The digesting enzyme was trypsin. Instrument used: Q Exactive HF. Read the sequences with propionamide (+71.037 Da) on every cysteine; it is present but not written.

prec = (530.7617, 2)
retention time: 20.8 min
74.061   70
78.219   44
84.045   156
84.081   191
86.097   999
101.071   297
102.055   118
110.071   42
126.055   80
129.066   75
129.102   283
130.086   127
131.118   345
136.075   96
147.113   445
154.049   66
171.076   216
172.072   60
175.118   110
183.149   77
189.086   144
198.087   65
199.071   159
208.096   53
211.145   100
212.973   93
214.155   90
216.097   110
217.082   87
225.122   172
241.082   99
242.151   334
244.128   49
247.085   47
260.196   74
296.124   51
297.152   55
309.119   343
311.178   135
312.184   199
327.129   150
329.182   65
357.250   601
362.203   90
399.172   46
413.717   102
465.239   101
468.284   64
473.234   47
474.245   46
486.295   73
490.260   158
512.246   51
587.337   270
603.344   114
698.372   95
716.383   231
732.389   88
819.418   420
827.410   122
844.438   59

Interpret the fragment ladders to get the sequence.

Charge 2+ and m/z 530.7617 put the neutral mass of the precursor at 1059.509 Da.

y ladder, starting at 19.018 for water plus a proton, read from the C-terminus:
y1 147.113: +128.095 = K
y2 260.196: +113.083 = L/I
y3 357.250: +97.054 = P
y4 486.295: +129.045 = E
y5 587.337: +101.042 = T
y6 716.383: +129.046 = E
y7 844.438: +128.055 = Q
Delta (MH+ - last y): 216.08 = possibly D + T, or E + S (order not shown)

Partial sequence: <gap 216.08>QETEPLK. Mass does not tell L from I, so L stands for either.

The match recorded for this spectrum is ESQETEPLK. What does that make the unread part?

ES weighs 216.075, for the gap of 216.08.
The whole peptide comes to 1059.508 Da, against 1059.509 measured.

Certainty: very high
Assigned peaks: immonium L/I = 86.10, y3 = 357.25, y1 = 147.11, immonium Q = 101.07, y1-18 = 129.10, y5 = 587.34, y6 = 716.38, immonium K-17 = 84.08, b2-18 = 199.07, immonium E-18 = 84.05, b3-18 = 327.13, a2 = 189.09, y1-17 = 130.09, y7-17 = 827.41, a1 = 102.06, int. SQ = 216.10, y7-18(2+) = 413.72, int. PL = 211.15, y6-18 = 698.37, b2 = 217.08, int. PL-28 = 183.15, y2 = 260.20, y4 = 486.30, immonium T = 74.06, int. SQ-18 = 198.09, y4-18 = 468.28, y7 = 844.44